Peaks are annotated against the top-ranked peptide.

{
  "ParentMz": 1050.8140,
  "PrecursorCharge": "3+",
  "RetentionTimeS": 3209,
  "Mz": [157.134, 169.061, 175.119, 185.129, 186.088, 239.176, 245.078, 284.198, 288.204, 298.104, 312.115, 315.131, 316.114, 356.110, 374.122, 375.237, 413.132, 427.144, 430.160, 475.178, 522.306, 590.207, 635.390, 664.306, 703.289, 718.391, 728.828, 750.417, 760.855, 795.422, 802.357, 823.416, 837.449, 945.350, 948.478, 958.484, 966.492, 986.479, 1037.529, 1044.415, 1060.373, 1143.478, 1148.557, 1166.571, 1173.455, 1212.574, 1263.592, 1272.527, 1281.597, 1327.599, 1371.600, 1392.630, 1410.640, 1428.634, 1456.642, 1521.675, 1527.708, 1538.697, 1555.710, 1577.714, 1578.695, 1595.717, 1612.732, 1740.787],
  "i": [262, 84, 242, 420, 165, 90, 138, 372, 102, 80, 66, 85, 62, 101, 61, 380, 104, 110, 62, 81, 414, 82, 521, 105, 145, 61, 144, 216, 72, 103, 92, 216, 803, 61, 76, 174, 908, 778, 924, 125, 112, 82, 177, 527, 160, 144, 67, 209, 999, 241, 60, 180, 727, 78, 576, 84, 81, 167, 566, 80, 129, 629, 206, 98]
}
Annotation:
- a2, 157.134
- y1, 175.119
- b2, 185.129
- GQ internal, 186.088
- ED internal, 245.078
- b3, 284.198
- y2, 288.204
- DEA-H2O internal, 298.104
- C[+71.0371]H internal, 312.115
- GQE internal, 315.131
- DEA internal, 316.114
- EDE-H2O internal, 356.110
- EDE internal, 374.122
- y3, 375.237
- DC[+71.0371]H internal, 427.144
- GQED internal, 430.160
- C[+71.0371]HY internal, 475.178
- y4, 522.306
- DC[+71.0371]HY internal, 590.207
- y5, 635.390
- b11 2+, 664.306
- b12 2+, 728.828
- y6, 750.417
- y13-H2O 2+, 760.855
- a7, 795.422
- b7, 823.416
- y7, 837.449
- y8-H2O, 948.478
- a8, 958.484
- y8, 966.492
- b8, 986.479
- y9, 1037.529
- y10-H2O, 1148.557
- y10, 1166.571
- b10, 1212.574
- y11-H2O, 1263.592
- y11, 1281.597
- b11, 1327.599
- y12-H2O, 1392.630
- y12, 1410.640
- b12, 1456.642
- y13-NH3, 1521.675
- y13, 1538.697
- b13, 1555.710
- y14-H2O, 1577.714
- y14-NH3, 1578.695
- y14, 1595.717
- b14, 1612.732
- b15, 1740.787
Rank 1: ALVLDC[+71.0371]HYPEDEVGQEDEAESDIFSIR, 70%

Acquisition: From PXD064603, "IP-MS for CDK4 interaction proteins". The specimen is from Homo sapiens. Experimental condition: strain: HEK-293T; material: cells; genotype: Flag-CDK4 overexpression; treatment: anti-Flag immunoprecipitation; time: 48 h after transfection; extract: Flag M2-agarose pull-down, SDS-PAGE. The protease here was trypsin. Instrument: Orbitrap Fusion Lumos (fragmentation by HCD).